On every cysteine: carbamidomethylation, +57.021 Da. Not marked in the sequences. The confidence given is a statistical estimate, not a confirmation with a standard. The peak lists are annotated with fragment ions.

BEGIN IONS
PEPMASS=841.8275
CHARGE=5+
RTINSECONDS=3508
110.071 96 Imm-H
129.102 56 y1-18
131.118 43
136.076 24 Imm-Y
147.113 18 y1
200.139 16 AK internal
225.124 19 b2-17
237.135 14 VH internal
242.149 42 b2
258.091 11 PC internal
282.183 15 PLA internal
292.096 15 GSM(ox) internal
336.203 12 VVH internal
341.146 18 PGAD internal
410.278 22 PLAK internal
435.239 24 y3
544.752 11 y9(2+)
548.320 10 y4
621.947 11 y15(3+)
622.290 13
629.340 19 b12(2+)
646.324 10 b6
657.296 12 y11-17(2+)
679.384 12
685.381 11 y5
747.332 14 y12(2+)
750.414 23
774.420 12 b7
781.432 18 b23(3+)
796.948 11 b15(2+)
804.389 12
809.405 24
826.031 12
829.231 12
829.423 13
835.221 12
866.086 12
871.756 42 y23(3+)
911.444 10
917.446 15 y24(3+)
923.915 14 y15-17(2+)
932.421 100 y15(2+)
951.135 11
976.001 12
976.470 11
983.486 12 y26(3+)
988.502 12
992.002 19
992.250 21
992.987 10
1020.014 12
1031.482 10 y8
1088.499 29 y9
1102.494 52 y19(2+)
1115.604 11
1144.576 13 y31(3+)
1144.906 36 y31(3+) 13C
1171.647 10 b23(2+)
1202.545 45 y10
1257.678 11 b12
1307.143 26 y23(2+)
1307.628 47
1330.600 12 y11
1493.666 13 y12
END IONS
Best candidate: LQGSM(ox)LKPSSLVVVHPLAKPGADPCLYQNGGCEHICKK [very likely]
PTMs: oxidation on M5
Molecular formula: C182H298N52O54S4
Monoisotopic mass: 4204.1054 Da
Backbone bonds with an ion: 17 of 37
Source protein: Pro-epidermal growth factor (EGF, P01133)
Position in protein: 721-758
Neutral mass: 4204.101 Da

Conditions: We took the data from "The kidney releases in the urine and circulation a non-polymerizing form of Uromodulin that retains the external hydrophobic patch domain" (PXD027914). Species of origin: Homo sapiens. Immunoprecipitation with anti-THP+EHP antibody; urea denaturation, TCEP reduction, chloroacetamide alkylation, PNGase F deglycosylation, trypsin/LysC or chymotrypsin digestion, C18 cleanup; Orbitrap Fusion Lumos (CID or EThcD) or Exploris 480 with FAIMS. The sample: material: urine; method: Orbitrap Exploris 480, FAIMS 3 compensation voltages, 180 min gradient. The digest was prepared with trypsin. MS2 fragmentation method: HCD.